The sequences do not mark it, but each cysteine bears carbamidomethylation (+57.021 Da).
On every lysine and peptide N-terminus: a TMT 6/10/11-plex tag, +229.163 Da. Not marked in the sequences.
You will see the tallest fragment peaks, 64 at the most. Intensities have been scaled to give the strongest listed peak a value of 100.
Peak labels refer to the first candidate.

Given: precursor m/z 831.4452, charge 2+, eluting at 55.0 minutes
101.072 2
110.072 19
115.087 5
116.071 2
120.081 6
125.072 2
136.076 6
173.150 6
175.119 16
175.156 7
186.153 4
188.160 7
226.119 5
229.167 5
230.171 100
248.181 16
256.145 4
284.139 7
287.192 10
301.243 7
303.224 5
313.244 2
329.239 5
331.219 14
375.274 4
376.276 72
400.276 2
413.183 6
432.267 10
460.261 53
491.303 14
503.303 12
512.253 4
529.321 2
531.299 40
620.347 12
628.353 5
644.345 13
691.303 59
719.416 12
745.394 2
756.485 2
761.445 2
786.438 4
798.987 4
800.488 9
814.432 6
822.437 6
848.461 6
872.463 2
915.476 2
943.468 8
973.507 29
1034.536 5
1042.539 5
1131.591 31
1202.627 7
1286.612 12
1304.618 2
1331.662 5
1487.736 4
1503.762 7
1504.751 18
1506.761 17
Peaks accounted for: cleaved tag at 230.17; int(PW-CO) at 256.15; int(PW) at 284.14; a1 at 303.22; b1 at 331.22; y1 at 376.28; int(PWE) at 413.18; a2 at 432.27; b2 at 460.26; y2 at 491.30; a3 at 503.30; int(PWEV) at 512.25; b3 at 531.30; y3 at 620.35; b4 at 628.35; y4 at 719.42; a5 at 786.44; b5 at 814.43; p-H2O++ at 822.44; y5 at 848.46; a6 at 915.48; b6 at 943.47; y6 at 1034.54; b7 at 1042.54; y7 at 1131.59; y8 at 1202.63; b9 at 1286.61; y9 at 1331.66
Peptide matches:
  TEAPWEVEDK - confident, 99%
Mods: only the fixed ones | Calculated monoisotopic mass: 1660.8714 Da | Mass error: +2.7 ppm | Backbone bonds with an ion: 9 of 9 | Order taken from the database: none
Apparently also in the isolation window: GLEDTLDPQMCR, charge 2, m/z 832.40; its peaks: y1 at 175.12; b2 at 400.28; b3 at 529.32; b4 at 644.35; y5 at 691.30; b5 at 745.39; b7 at 973.51

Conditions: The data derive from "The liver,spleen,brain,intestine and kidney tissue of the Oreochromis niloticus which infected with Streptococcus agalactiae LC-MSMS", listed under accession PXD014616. Taxon: Oreochromis niloticus niloticus. Experimental condition: fraction: 5. Protease for the digest: trypsin. The instrument was Q Exactive, and the fragmentation method was HCD.